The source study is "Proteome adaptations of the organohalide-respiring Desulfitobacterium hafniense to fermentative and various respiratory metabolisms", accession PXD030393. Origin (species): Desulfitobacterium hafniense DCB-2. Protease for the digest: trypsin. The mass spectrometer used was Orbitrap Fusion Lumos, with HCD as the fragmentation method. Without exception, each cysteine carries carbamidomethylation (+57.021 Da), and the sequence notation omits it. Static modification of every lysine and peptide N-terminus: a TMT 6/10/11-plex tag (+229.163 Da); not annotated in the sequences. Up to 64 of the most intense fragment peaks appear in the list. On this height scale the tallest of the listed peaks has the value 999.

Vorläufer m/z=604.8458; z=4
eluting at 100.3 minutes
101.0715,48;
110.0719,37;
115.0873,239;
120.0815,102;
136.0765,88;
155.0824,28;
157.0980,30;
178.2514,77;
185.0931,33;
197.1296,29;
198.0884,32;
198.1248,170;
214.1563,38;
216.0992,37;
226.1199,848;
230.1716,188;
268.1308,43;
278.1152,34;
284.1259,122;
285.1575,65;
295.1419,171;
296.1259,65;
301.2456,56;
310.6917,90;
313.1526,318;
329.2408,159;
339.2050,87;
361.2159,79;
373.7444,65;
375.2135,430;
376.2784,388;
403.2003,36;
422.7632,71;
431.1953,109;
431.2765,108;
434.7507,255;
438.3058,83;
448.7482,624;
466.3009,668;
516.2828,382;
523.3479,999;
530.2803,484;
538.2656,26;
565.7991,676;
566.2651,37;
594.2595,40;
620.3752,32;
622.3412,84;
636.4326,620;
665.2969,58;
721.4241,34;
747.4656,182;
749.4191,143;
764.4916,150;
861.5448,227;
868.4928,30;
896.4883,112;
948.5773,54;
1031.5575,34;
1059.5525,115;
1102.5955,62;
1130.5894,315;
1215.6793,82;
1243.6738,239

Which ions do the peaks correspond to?
y1 +K: 376.2784
y2 +F: 523.3479
y3 +I: 636.4326
y4 +Q: 764.4916
y5 +P: 861.5448
y5^2: 431.2765
y6 +S: 948.5773
b1 +V: 329.2408
b2 +H: 466.3009
b4 +PG: 620.3752
b4^2: 310.6917
b5 +E: 749.4191
b5^2: 375.2135
b6 +F: 896.4883
b6^2: 448.7482
b7 +Y: 1059.5525
b7^2: 530.2803
b8 +A: 1130.5894
b8^2: 565.7991
b9 +L: 1243.6738
b9^2: 622.3412
y4-17: 747.4656
y5-17^2: 422.7632
a1: 301.2456
a2: 438.3058
a5: 721.4241
a6: 868.4928
a7: 1031.5575
a8: 1102.5955
a9: 1215.6793
internal-PG: 155.0824
internal-SP-28: 157.0980
internal-SP: 185.0931
internal-QS-18: 198.0884
internal-PQ-28: 198.1248
internal-QS: 216.0992
internal-PQ: 226.1199
internal-PGE: 284.1259
internal-PQS-18: 295.1419
internal-PQS: 313.1526
internal-LPQ: 339.2050
internal-PGEF: 431.1953
internal-PQSPQ: 538.2656
internal-PGEFY: 594.2595
internal-PGEFYA: 665.2969
immonium Q: 101.0715
immonium H: 110.0719
immonium F: 120.0815
immonium Y: 136.0765
whole tag: 230.1716

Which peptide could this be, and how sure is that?
  VHPGEFYALPQSPQIFK	0.99

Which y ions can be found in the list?
y1, y2, y3, y4, y5 and y6.

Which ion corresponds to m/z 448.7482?
The peak at m/z 448.7482 belongs to b6^2, i.e. the first 6 residues (VHPGEF), charge 2+.